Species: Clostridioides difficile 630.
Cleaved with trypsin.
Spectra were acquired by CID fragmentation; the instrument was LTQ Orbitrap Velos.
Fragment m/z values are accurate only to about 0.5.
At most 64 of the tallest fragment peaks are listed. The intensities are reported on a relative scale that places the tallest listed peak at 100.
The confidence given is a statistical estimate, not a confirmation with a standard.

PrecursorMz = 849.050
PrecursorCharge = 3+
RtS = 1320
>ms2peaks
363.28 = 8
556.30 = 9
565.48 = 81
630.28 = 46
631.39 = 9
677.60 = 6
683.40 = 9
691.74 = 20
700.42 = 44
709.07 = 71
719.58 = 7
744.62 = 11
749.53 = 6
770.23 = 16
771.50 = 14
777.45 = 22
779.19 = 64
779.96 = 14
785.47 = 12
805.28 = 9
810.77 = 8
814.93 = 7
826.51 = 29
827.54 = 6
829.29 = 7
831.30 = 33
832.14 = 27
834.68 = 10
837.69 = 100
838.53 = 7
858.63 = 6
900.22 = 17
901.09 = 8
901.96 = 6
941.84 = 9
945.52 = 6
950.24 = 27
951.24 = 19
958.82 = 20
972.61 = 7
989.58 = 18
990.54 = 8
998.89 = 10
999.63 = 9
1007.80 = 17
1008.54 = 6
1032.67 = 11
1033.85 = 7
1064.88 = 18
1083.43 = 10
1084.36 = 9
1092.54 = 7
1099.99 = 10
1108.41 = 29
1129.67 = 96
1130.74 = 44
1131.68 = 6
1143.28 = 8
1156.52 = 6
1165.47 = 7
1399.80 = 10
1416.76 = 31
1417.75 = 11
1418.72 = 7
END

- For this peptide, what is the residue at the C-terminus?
  Lysine (K)

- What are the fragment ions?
  363.28 (y_3), 565.48 (y_11++), 630.28 (y_6 or y_12++), 709.07 (b_13++), 744.62 (y_7), 777.45 (y_22+++), 779.19 (y_15++), 858.63 (y_8), 900.22 (y_17++), 945.52 (y_9), 958.82 (b_18++), 972.61 (b_9-NH3), 989.58 (b_9), 990.54 (b_9 M+1), 1007.80 (y_19++), 1032.67 (y_10), 1033.85 (y_10 M+1), 1064.88 (y_20++), 1083.43 (b_21-H2O++ or b_21-NH3++), 1108.41 (y_21++), 1129.67 (y_11), 1130.74 (y_11 M+1), 1165.47 (y_22++), 1416.76 (b_13), 1417.75 (b_13 M+1)

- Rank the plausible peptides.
  - DTNSNNTNKPSNEPSSNNPGLTDK 0.99

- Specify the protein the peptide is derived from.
  Cell wall binding protein cwp27 (cwp27, Q188M7), residues 314 to 337.

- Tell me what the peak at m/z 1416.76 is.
  mz=1416.76; ion=b_13; description=the first 13 residues (DTNSNNTNKPSNE), charge 1+